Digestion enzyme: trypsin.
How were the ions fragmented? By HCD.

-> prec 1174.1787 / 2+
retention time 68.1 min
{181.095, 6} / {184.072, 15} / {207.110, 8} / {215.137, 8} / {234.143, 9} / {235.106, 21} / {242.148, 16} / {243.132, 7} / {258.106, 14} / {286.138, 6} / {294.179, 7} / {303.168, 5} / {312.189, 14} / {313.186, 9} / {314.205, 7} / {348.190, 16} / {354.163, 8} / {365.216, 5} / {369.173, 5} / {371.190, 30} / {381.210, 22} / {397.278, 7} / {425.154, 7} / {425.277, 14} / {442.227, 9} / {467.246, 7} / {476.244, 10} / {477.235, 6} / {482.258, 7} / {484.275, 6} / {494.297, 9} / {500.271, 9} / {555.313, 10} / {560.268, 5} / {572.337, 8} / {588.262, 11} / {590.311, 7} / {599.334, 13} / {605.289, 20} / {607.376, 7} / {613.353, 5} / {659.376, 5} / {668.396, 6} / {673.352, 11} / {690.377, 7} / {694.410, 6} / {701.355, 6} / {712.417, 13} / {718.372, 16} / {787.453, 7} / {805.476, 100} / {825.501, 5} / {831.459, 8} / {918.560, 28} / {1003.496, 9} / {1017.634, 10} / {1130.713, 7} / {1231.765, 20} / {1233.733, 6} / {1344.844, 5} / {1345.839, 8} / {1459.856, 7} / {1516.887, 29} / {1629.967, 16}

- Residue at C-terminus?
  That is lysine (K).

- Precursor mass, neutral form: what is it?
  2346.343 Da. Working: subtract the proton mass 1.00728 from the m/z, then multiply by 2.

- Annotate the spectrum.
  y2 234.143 | y3 381.210 | y4 494.297 | y5 607.376 | y7 805.476 | y8 918.560 | y9 1017.634 | y10 1130.713 | y11 1231.765 | y12 1344.844 | y13 1459.856 | y14 1516.887 | y15 1629.967 | b2 235.106 | b3 348.190 | b4 476.244 | b5 605.289 | b6 718.372 | b7 831.459 | b9 1003.496 | b5-NH3 588.262 | b6-NH3 701.355 | a2 207.110 | a6 690.377 | internal-IT 215.137 | internal-LQ 242.148 | internal-EL 243.132 | internal-QE 258.106 | internal-LGD 286.138 | internal-IPT-H2O 294.179 | internal-IPT 312.189 | internal-ALQ 313.186 | internal-TLV 314.205 | internal-LQE 371.190 | internal-ALQE 442.227 | internal-LQEL 484.275 | internal-PTLIF 572.337 | internal-PTLIFS 659.376 | y12 iso1 1345.839

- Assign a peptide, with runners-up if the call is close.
  YALQELLGDITLVIPTLIFSK
Probability correct: 99%